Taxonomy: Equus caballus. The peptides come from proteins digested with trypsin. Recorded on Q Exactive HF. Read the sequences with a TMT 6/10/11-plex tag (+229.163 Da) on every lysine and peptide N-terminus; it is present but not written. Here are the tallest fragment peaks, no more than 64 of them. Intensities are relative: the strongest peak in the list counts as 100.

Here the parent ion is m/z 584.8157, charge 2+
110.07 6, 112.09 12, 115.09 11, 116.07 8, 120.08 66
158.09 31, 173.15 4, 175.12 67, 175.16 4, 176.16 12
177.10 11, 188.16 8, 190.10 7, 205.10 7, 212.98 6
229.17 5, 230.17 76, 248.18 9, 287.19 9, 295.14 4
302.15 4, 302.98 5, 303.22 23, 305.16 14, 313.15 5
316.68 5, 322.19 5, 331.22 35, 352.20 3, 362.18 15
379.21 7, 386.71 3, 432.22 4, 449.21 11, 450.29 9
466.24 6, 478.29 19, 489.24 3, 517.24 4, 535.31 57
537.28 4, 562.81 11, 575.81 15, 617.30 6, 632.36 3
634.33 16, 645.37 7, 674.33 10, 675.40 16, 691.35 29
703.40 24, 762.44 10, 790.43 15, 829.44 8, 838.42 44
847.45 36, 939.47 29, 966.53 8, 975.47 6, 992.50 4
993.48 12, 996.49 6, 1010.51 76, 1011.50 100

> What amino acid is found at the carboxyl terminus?
It is arginine (R).

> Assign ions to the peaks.
175.12 -> y1 +R; 322.19 -> y2 +F; 379.21 -> y3 +G; 466.24 -> y4 +S; 537.28 -> y5 +A; 634.33 -> y6 +P; 691.35 -> y7 +G; 838.42 -> y8 +F; 331.22 -> b1 +T; 478.29 -> b2 +F; 535.31 -> b3 +G; 632.36 -> b4 +P; 703.40 -> b5 +A; 790.43 -> b6 +S; 847.45 -> b7 +G; 158.09 -> y1-NH3; 305.16 -> y2-NH3; 362.18 -> y3-NH3; 449.21 -> y4-NH3; 617.30 -> y6-NH3; 674.33 -> y7-NH3; 829.44 -> b7-H2O; 303.22 -> a1; 450.29 -> a2; 675.40 -> a5; 762.44 -> a6; 575.81 -> precursor-H2O^2; 177.10 -> FG-CO internal; 205.10 -> FG internal; 302.15 -> FGP internal; 313.15 -> GPAS internal; 112.09 -> Imm-R-NH3; 120.08 -> Imm-F; 230.17 -> whole tag

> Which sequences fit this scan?
#1 TFGPASGFR (99%)